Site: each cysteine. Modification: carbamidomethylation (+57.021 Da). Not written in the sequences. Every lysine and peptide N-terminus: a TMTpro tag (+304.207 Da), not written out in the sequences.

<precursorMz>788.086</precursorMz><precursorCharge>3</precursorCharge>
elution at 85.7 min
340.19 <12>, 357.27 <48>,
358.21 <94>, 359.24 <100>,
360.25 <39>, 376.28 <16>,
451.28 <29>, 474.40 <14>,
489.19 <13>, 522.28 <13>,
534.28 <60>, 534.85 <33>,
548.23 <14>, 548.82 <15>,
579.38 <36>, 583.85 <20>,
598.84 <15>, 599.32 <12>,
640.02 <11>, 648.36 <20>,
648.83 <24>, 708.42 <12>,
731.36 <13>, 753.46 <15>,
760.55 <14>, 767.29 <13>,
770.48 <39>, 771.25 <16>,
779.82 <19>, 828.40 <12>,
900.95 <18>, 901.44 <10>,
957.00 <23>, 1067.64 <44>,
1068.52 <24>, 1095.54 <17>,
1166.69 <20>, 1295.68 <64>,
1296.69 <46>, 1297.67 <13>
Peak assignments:
  451.28 y1
  522.28 y2
  579.38 y3
  708.42 y4
  1067.64 y7
  534.28 y7(2+)
  598.84 y8(2+)
  753.46 b4
  1095.54 b7
  1166.69 b8
  583.85 b8(2+)
  1295.68 b9
  648.83 b9(2+)
  828.40 b12(2+)
  1068.52 y7+i
  1296.69 b9+i
Peptide call: FLSTDNLAEPDFEGAK (confidence 0.99)
Chemical formula: C94[13C]14H166N20[15N]4O34
Calculated monoisotopic mass: 2361.2349 Da
Explained intensity: 42%
Bond coverage: 8 of 15
Stretches of unproven order: F1-T4, D5-L7, P10-F12

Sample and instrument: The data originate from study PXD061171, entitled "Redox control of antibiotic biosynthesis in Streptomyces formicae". Source organism: Streptomyces formicae. Sample conditions: material: whole-cell biomass; medium: SFM agar; time: 5 days growth. Digestion enzyme: trypsin. Acquired on Orbitrap Eclipse with CID. The fragment scans are low resolution (about ±0.5 m/z).